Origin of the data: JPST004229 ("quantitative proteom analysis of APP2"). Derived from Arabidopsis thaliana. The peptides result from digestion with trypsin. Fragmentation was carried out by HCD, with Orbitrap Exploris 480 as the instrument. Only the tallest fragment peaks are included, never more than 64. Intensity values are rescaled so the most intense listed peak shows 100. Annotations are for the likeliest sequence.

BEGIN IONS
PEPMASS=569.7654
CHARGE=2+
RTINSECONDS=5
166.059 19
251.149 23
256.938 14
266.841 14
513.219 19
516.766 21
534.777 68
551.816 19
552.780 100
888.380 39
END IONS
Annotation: 888.380 y8, 513.219 y9++, 251.149 b2
Match: LHNNDADSPR, tentative, 60%; or none of these, tentative, 40%